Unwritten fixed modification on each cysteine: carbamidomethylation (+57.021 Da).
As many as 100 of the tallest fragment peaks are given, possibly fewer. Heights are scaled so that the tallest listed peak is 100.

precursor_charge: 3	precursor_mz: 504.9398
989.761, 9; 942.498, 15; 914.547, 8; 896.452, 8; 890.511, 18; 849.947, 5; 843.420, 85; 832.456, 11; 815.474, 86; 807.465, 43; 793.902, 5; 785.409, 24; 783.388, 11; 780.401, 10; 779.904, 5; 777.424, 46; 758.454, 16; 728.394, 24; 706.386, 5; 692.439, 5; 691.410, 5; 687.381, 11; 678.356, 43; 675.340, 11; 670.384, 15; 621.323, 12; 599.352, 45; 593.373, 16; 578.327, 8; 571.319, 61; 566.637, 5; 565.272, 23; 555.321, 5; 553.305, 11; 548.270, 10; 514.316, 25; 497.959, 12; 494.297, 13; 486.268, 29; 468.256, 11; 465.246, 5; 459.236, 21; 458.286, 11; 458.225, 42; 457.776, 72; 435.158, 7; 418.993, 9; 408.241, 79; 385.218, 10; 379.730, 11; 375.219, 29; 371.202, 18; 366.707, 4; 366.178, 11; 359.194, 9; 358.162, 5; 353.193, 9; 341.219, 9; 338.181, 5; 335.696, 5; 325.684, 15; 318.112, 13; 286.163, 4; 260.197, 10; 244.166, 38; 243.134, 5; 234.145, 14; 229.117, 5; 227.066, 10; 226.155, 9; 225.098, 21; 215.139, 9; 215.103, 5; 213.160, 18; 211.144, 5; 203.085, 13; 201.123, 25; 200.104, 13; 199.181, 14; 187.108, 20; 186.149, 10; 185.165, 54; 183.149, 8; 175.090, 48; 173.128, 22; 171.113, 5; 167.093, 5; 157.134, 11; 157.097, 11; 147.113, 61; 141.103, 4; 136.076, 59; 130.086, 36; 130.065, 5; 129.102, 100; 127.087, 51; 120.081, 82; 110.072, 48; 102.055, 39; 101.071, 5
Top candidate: N(+0.98)RITLEDVISHSK
Chance of being right: 0.98
Other contenders: none found
Monoisotopic mass: 1511.7944 Da
Mass error: +2.1 ppm
Explained intensity: 33%
Bonds covered: 9 of 12
Order taken from the database: N1-I3, I9-S10
What each peak is: {"immonium E": 102.055, "immonium H": 110.072, "y1-H2O": 129.102, "y1-NH3": 130.086, "y1": 147.113, "y2": 234.145, "y5++": 286.163, "y6++": 335.696, "ISH internal": 338.181, "y3-H2O": 353.193, "LED internal": 358.162, "y3": 371.202, "b3": 385.218, "b4-H2O": 468.256, "b4": 486.268, "y5-H2O": 553.305, "y5": 571.319, "b5": 599.352, "y6": 670.384, "b12-NH3++": 675.340, "b6": 728.394, "y7": 785.409, "b7": 843.420, "y8-H2O": 896.452, "b8": 942.498}

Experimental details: Sample source (organism): Homo sapiens. Recorded for this sample: method: Q Exactive, LC-MS/MS. Digestion: trypsin. Spectra were acquired by HCD fragmentation.